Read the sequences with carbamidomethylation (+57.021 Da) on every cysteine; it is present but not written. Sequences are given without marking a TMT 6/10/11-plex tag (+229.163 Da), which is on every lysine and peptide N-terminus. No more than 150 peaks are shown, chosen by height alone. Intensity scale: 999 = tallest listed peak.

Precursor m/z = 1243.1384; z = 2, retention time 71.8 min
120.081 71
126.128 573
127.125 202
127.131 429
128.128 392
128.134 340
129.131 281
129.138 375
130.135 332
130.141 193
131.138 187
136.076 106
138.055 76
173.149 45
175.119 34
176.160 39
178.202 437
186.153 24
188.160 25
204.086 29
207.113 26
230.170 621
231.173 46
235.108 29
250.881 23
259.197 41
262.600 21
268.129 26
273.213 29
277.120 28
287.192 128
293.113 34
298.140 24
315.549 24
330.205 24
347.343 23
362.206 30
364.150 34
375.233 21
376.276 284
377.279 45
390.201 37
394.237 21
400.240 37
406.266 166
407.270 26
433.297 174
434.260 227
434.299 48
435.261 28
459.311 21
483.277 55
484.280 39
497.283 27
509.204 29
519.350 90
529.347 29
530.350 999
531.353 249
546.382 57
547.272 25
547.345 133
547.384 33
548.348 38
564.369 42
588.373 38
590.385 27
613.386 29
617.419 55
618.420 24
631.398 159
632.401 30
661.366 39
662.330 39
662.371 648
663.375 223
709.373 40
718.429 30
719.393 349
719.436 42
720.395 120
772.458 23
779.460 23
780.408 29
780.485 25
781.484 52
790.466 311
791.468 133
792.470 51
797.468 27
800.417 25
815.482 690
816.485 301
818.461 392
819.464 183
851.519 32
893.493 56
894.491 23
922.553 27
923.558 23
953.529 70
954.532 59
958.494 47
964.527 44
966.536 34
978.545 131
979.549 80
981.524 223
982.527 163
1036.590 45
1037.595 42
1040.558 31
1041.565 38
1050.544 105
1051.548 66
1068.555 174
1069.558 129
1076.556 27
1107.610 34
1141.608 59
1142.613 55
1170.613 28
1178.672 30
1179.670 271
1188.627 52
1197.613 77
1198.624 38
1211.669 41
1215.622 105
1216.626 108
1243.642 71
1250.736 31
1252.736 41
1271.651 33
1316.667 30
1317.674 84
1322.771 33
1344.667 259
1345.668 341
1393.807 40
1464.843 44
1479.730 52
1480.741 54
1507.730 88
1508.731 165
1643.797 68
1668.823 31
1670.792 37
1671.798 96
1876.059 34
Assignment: GFLDGVYSFEYYPSTPGK
Estimated probability: 99%
Other possibilities: none in contention
PTMs: only the fixed ones; Molecular formula: C113[13C]8H171N21[15N]2O33; Monoisotopic mass: 2484.2619 Da; Precursor mass error: +0.2 ppm; Share of listed intensity explained: 79%; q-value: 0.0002; Species: Mus musculus
Assignments:
immonium F 120.081
tag reporter 126.128
tag reporter 127.125
tag reporter 127.131
tag reporter 128.128
tag reporter 128.134
tag reporter 129.131
tag reporter 129.138
tag reporter 130.135
tag reporter 130.141
tag reporter 131.138
immonium Y 136.076
internal SF-CO 207.113
whole tag 230.170
whole tag iso1 231.173
internal SF 235.108
a(1) 259.197
internal FE 277.120
b(1) 287.192
internal EY 293.113
internal SFE 364.150
y(1) 376.276
y(1) iso1 377.279
a(2) 406.266
a(2) iso1 407.270
y(2) 433.297
b(2) 434.260
y(2) iso1 434.299
b(2) iso1 435.261
a(3) 519.350
y(3) 530.350
y(3) iso1 531.353
b(3) 547.345
b(3) iso1 548.348
y(4)-H2O 613.386
y(4) 631.398
y(4) iso1 632.401
b(4) 662.371
b(4) iso1 663.375
y(5) 718.429
b(5) 719.393
b(5) iso1 720.395
a(6) 790.466
a(6) iso1 791.468
a(6) iso2 792.470
y(6)-H2O 797.468
y(6) 815.482
y(6) iso1 816.485
b(6) 818.461
b(6) iso1 819.464
a(7) 953.529
a(7) iso1 954.532
y(7) 978.545
y(7) iso1 979.549
b(7) 981.524
b(7) iso1 982.527
a(8) 1040.558
a(8) iso1 1041.565
b(8)-H2O 1050.544
b(8)-H2O iso1 1051.548
b(8) 1068.555
b(8) iso1 1069.558
y(8) 1141.608
y(8) iso1 1142.613
b(9)-H2O 1197.613
b(9)-H2O iso1 1198.624
b(9) 1215.622
b(9) iso1 1216.626
a(10) 1316.667
b(10) 1344.667
b(10) iso1 1345.668
a(11) 1479.730
a(11) iso1 1480.741
b(11) 1507.730
b(12) 1670.792
Another precursor seems to contribute: M[Oxidation]SM[Oxidation]PEALAAATINAAYALGK [z=2] - y(3) 546.382, y(4) 617.419, y(5) 780.485, y(6) 851.519, y(7) 922.553, y(10) 1250.736

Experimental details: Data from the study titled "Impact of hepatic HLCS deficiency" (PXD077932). This sample is of Mus musculus origin. Sample details: run type: fraction series; material: liver; genotype: Hlcs floxed; time: 24 h fasted; tmt mix: eGFP-injected control and iCre-injected Hlcs liver knockout; fraction: 10. Proteins were digested with trypsin. For these measurements the instrument was Orbitrap Fusion Lumos and fragmentation was done by HCD.